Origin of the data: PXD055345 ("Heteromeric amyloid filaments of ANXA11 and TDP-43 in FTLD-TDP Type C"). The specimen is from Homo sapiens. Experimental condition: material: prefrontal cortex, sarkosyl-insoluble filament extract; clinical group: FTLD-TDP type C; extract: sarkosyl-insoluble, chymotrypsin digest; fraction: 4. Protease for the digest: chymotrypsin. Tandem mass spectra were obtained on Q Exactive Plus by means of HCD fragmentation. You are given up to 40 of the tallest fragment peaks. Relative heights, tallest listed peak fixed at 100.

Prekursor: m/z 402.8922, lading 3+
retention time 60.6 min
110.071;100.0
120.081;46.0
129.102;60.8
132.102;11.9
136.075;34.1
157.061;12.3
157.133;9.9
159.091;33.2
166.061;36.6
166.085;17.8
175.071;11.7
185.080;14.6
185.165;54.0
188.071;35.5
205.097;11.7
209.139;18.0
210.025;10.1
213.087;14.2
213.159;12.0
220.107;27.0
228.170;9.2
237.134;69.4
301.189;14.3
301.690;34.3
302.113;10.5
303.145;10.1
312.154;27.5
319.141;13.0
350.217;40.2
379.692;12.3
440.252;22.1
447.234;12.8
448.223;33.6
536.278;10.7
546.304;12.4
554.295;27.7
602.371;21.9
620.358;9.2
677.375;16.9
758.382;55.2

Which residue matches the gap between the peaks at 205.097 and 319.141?
The distance between the peaks is 114.044, which fits the residue mass of asparagine (N), 114.043.

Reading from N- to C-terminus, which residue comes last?
W, tryptophan.

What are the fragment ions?
110.071 immonium H; 159.091 immonium W; 185.165 a2; 205.097 y1; 213.159 b2; 302.113 y2-17; 312.154 PDV internal; 319.141 y2; 350.217 LVH internal; 379.692 y6^2; 440.252 PDVK internal; 447.234 y3; 448.223 y7^2; 546.304 y4; 554.295 y9^2; 758.382 y6

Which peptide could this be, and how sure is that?
VLVHPDVKNW
P(correct): 0.99

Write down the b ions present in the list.
b2.

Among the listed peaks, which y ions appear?
y1, y2, y3, y4, y6, y7 and y9.

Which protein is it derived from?
Crooked neck-like protein 1 (CRNKL1, Q9BZJ0), residues 370 to 379.

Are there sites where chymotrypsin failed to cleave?
The enzyme failed to cut after L2, giving a count of 1.